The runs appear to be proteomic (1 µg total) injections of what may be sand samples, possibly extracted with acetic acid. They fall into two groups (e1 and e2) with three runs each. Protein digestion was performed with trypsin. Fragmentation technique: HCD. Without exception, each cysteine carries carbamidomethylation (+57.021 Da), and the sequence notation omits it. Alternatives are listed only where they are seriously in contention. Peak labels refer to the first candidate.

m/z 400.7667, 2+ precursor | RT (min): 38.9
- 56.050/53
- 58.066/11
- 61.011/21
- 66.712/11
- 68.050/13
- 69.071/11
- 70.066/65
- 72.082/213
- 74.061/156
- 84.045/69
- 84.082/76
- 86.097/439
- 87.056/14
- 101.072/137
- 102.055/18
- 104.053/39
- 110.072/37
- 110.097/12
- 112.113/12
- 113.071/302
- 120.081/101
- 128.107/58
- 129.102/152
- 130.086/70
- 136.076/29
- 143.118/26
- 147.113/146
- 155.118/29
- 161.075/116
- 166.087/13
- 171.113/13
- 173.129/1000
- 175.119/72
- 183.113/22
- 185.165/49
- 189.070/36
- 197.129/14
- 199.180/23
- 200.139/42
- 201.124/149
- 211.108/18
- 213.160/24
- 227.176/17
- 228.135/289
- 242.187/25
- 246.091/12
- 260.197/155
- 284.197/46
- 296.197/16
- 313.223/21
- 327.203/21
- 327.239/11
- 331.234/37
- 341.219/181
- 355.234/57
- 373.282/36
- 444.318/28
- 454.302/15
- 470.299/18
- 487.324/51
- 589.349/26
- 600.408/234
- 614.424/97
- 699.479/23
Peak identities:
72.08  imm(V)
74.06  a1
84.08  imm(K-NH3)
86.10  imm(L/I)
87.06  imm(N)
129.10  y1-H2O
130.09  y1-NH3
147.11  y1
173.13  a2
183.11  b2-H2O
185.17  VL-CO internal
199.18  IL-CO internal
200.14  LN-CO internal
201.12  b2
213.16  VL internal
227.18  IL internal
228.14  LN internal
242.19  y2-H2O
260.20  y2
296.20  b3-H2O
327.20  VLN internal
341.22  LNI internal
373.28  y3
454.30  LNIL internal
470.30  y4-NH3
487.32  y4
600.41  y5
699.48  y6
Best match: TVLNILK
Estimated confidence: 0.99
Could also be: none
Precursor mass error: +2.6 ppm; Explained intensity: 69%